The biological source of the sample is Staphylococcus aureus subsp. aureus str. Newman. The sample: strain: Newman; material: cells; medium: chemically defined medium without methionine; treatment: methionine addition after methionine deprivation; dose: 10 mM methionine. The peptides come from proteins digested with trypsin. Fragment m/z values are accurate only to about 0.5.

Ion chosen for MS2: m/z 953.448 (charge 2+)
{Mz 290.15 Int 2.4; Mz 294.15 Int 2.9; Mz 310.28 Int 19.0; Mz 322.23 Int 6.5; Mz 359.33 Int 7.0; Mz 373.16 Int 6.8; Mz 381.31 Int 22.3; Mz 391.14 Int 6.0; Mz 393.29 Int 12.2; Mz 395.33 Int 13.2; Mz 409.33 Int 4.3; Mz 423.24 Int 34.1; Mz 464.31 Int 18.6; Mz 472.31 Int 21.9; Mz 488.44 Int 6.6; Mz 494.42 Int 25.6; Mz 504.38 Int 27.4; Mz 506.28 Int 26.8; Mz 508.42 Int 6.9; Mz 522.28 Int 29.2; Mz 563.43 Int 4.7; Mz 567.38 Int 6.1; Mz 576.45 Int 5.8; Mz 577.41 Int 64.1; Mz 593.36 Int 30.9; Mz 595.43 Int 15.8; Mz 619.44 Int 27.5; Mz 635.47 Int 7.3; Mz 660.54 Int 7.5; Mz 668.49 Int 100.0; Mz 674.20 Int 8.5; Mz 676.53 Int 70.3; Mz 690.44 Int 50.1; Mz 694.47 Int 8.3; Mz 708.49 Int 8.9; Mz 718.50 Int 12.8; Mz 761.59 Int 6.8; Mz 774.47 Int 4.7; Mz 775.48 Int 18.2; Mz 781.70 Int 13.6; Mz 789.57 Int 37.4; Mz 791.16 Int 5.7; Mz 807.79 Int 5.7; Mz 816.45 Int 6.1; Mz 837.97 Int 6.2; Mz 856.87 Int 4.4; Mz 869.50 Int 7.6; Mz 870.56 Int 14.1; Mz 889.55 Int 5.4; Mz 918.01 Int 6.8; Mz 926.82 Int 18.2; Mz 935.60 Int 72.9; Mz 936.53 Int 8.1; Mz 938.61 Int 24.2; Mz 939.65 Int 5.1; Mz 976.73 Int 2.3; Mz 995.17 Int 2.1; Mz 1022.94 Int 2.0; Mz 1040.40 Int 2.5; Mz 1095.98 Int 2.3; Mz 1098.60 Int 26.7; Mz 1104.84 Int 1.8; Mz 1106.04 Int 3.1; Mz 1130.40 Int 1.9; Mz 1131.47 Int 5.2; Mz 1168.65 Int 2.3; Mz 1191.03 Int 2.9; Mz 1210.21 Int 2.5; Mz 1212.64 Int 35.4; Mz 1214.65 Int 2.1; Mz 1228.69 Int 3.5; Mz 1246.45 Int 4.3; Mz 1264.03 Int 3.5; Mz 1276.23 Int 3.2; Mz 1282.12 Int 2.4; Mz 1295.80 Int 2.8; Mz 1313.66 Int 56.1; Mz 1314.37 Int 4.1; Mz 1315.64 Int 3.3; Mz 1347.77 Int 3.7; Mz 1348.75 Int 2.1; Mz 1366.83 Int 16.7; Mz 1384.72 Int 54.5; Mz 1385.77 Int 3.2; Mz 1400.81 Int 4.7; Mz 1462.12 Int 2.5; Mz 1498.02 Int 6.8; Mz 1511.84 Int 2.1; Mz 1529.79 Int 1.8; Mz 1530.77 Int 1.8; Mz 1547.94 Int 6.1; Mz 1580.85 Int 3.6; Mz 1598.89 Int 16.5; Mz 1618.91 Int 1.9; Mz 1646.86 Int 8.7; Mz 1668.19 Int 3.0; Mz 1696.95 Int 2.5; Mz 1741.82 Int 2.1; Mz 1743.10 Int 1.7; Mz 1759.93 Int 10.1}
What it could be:
- [Carbamidomethyl]-YSTIATNC[Carbamidomethyl]YDTAEVIK (0.65)
- none of these (0.35)
Neutral mass: 1904.881 Da
Peak annotations:
- 359.33: y3+
- 488.44: y4+
- 660.54: y6+
- 775.48: y7+
- 938.61: y8+
- 1098.60: y9+
- 1212.64: y10+
- 1313.66: y11+
- 1384.72: y12+
- 1598.89: y14+
- 409.33: b3+
- 522.28: b4+
- 593.36: b5+
- 694.47: b6+
- 1131.47: b9+
- 1246.45: b10+
- 1646.86: b14+
- 1759.93: b15+
- 1295.80: y11-H2O+
- 1580.85: y14-H2O+
- 290.15: b2-H2O+
- 391.14: b3-H2O+
- 504.38: b4-H2O+
- 676.53: b6-H2O+
- 1228.69: b10-H2O+
- 1529.79: b13-H2O+
- 1741.82: b15-H2O+
- 381.31: a3+
- 494.42: a4+
- 939.65: y8+ M+1
- 1385.77: y12+ M+1